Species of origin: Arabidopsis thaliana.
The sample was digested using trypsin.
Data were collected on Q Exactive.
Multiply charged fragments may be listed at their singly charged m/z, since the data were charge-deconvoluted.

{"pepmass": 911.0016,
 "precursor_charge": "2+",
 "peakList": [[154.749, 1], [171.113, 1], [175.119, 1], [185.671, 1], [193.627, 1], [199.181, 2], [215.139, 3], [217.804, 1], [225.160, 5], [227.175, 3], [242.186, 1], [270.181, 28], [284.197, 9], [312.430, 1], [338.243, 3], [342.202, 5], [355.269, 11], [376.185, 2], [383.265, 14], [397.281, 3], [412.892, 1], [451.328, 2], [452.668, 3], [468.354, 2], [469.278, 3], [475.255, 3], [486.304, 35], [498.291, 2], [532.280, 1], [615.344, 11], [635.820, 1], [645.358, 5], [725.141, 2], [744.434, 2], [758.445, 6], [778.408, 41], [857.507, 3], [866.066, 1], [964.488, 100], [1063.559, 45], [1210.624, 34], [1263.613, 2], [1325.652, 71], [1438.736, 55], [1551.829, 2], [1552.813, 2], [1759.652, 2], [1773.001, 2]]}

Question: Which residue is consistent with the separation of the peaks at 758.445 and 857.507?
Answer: The distance between the peaks is 99.062, which fits the residue mass of valine (V), 99.068.

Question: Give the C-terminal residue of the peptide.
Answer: Arginine [R].

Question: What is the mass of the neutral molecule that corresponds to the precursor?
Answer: 1819.989 Da, i.e. (m/z − 1.00728) × 2.

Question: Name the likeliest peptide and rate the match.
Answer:
1. VGILLDFVWYEPLTR (99%)

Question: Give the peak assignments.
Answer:
y7	964.488
y10	1325.652
y11	1438.736
y8	1063.559
y6	778.408
y4	486.304
y9	1210.624
b3	270.181
b4	383.265
a4	355.269
y5	615.344
internal GIL	284.197
b7	758.445
internal LLD	342.202
internal LT	215.139
internal GILL	397.281
internal IL	227.175
y4-NH3	469.278
internal LDFV	475.255
b8	857.507
internal IL-CO	199.181
internal LDF	376.185
y12	1551.829
y8++	532.280
a3	242.186
y1	175.119
internal GI	171.113

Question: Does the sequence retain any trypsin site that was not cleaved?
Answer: No missed cleavages.

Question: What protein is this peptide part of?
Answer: Beta-glucosidase 44 (BGLU44, Q9LV33), residues 270 to 284 (shared; other genes: 4).

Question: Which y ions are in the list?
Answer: y1, y4, y5, y6, y7, y8, y9, y10, y11 and y12.